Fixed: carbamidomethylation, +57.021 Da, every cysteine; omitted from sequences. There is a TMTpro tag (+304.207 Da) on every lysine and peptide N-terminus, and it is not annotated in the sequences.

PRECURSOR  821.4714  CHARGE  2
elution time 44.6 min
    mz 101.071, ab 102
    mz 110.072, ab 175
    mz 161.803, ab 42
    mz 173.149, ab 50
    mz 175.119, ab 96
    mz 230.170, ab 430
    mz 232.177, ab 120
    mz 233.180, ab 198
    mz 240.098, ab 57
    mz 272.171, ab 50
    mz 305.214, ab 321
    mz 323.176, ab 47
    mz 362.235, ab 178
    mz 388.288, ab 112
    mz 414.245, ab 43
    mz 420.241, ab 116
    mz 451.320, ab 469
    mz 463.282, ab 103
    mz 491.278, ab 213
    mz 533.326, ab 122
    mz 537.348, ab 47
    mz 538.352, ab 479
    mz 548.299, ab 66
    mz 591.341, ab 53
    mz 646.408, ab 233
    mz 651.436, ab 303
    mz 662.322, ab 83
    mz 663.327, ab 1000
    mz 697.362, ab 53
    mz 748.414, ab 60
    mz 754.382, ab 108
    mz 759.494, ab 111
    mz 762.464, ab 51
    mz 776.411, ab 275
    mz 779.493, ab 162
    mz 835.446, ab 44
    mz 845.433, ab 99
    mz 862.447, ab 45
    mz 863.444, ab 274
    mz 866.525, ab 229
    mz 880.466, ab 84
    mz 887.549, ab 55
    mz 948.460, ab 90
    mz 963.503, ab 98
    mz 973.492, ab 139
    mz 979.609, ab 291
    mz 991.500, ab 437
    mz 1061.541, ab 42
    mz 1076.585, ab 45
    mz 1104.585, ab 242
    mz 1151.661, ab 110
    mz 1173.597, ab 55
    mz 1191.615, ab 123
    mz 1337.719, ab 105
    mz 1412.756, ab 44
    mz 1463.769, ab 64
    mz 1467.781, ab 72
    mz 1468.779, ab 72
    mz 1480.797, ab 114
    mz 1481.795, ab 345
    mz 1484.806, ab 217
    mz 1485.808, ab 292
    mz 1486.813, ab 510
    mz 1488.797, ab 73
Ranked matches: {"GEGDLSQLSK": 0.99}
PTMs: only the fixed ones; Molecular formula: C58[13C]14H122N14[15N]4O24; Monoisotopic mass: 1640.9230 Da; Error: +3.2 ppm; Matched intensity: 57%; Cleavages seen: 9 of 9; Protein match: Spliceosome-associated protein CWC15 homolog (CWC15, Q9P013); Position in protein: 19-28; Organism: Homo sapiens; Precursor neutral mass: 1640.928 Da
Interpreted peaks:
663.327 b4
538.352 y2
451.320 y1
991.500 b7
305.214 whole tag
651.436 y3
979.609 y6
776.411 b5
863.444 b6
1104.585 b8
866.525 y5
491.278 b2
362.235 b1
779.493 y4
973.492 b7-H2O
1191.615 b9
1151.661 y8
463.282 a2
101.071 imm Q
845.433 b6-H2O
963.503 a7
548.299 b3
748.414 a5
1173.597 b9-H2O
762.464 y4-NH3
1076.585 a8
835.446 a6
Probably mixed in: DILLQQQQQLGHGGPEAAPR (3+, m/z 820.78): y1 175.119, y2 272.171, y4 414.245, b2 533.326, b3 646.408, y7 697.362, y8 754.382, b4 759.494, b5 887.549, y10 948.460, y11 1061.541

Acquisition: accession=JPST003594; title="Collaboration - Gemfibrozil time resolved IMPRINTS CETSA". The sample material stems from Homo sapiens. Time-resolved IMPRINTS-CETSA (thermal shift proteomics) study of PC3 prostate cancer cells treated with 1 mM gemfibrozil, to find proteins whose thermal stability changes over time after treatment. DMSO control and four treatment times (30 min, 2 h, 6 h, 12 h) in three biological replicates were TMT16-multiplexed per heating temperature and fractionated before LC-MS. Sample conditions: strain: PC3; fraction: 8. The digesting enzyme was trypsin. MS2 spectra: HCD, acquired on Q Exactive.